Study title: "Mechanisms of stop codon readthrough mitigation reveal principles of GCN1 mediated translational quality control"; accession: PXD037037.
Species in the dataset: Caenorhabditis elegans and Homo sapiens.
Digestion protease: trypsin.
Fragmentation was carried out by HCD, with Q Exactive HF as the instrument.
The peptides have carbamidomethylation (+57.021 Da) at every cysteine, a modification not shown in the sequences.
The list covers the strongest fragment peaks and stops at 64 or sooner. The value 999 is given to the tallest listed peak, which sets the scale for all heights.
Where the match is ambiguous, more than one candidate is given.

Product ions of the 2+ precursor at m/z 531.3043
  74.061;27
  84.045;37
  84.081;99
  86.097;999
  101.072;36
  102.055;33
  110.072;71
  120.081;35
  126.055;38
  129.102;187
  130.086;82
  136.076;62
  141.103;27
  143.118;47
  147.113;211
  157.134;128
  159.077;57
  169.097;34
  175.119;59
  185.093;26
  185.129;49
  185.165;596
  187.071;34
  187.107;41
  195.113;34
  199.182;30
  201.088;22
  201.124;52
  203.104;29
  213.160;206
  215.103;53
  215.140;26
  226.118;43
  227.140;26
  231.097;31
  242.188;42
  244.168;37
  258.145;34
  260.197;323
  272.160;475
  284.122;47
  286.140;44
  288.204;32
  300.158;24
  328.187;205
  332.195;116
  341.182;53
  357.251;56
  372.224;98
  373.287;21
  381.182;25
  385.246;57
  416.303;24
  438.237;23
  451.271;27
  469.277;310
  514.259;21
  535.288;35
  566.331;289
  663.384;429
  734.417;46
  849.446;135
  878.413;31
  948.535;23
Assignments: 84.05 = imm(Q-NH3), 84.08 = imm(K-NH3), 86.10 = imm(L/I), 101.07 = imm(Q), 129.10 = y1-H2O+, 130.09 = y1-NH3+, 141.10 = internal-AP-CO, 147.11 = y1+, 159.08 = internal-DA-CO, 169.10 = internal-AP, 185.17 = a2+, 187.07 = internal-DA, 187.11 = internal-VD-CO, 195.11 = internal-PP, 213.16 = b2+, 215.10 = internal-VD, 226.12 = internal-PQ, 258.15 = y2-NH3+, 284.12 = internal-DAP, 286.14 = internal-VDA, 328.19 = b3+, 332.20 = y6++, 372.22 = y3+, 469.28 = y4+, 566.33 = y5+, 663.38 = y6+, 734.42 = y7+, 849.45 = y8+
Shortlist: {"IVDAPPPPQK": "99%"}
Mods: none
Elemental formula: C49H80N12O14
Monoisotopic mass: 1060.5917 Da
Mass error: +2.2 ppm
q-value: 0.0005
Taxon: Caenorhabditis elegans
Observed mass: 1060.594 Da
Order not shown by the fragments: I1-V2, P8-Q9